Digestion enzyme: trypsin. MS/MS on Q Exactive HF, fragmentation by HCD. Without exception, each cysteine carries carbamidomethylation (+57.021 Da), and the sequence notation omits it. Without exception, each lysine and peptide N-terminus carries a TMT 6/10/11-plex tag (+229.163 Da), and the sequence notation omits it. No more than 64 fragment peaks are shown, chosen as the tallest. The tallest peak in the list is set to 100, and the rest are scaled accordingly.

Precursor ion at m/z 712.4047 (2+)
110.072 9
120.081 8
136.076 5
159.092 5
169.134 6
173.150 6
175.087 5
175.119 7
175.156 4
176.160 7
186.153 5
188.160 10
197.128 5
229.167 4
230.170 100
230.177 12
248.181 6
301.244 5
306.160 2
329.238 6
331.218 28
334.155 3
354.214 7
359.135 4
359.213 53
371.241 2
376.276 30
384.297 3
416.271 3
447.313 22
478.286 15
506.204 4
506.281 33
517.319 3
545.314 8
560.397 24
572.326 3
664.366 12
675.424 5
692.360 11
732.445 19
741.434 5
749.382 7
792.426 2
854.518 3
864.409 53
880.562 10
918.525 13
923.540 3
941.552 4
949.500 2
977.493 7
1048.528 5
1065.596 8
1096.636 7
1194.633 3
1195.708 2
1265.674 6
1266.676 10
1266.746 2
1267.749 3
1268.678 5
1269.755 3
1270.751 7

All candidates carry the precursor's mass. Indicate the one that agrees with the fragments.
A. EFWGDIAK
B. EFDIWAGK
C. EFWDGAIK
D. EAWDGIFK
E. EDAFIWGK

Select A (EFWGDIAK).

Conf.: 99%
Assigned peaks: 120.081 (imm. F), 159.092 (imm. W), 230.170 (intact tag), 306.160 (internal FW-28), 331.218 (a1), 334.155 (internal FW), 359.135 (internal WGD), 359.213 (b1), 376.276 (y1), 447.313 (y2), 478.286 (a2), 506.204 (internal FWGD), 506.281 (b2), 560.397 (y3), 664.366 (a3), 675.424 (y4), 692.360 (b3), 732.445 (y5), 749.382 (b4), 864.409 (b5), 918.525 (y6), 949.500 (a6), 977.493 (b6), 1048.528 (b7), 1065.596 (y7)